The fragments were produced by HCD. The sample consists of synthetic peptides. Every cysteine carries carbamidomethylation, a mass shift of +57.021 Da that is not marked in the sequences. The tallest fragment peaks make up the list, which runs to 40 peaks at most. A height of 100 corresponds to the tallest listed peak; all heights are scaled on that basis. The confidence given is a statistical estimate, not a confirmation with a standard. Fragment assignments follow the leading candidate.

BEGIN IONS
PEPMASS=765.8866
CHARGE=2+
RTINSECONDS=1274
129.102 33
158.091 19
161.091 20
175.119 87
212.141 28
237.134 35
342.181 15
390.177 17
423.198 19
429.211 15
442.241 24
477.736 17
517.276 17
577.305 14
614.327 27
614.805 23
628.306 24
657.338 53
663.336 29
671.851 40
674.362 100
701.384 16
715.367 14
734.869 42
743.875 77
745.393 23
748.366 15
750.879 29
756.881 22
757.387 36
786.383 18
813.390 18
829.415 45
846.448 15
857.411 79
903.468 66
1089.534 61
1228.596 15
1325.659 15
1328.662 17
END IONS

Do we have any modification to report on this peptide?
No, there is none to report.

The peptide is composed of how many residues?
15 residues long.

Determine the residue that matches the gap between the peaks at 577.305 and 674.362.
For a gap of 97.057, the match is proline (P), with residue mass 97.053.

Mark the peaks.
mz,ion
175.12,y1 +R
577.31,y5
674.36,y6 +P
745.39,y7 +A
846.45,y8 +T
903.47,y9 +G
1089.53,y11 +GE
671.85,y13++ +PR
715.37,y14++ +S
442.24,b4
628.31,b6 +GE
786.38,b8 +GT
857.41,b9 +A
429.21,b9++
477.74,b10++ +P
158.09,y1-NH3
657.34,y6-NH3
829.42,y8-NH3
1228.60,y12-NH3
614.81,y12-NH3++
1325.66,y13-NH3
663.34,y13-NH3++
161.09,a2
756.88,precursor-H2O++
342.18,internal-PPF
757.39,precursor-H2O++ isotope

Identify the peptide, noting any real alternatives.
TSPRGEGTAPPFSAR (confidence 99%)

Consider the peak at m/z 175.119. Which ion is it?
m/z 175.119, ion y1, the last residue (R), charge 1+.

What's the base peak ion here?
Peak m/z 674.362 -> y6: the last 6 residues (PPFSAR), charge 1+.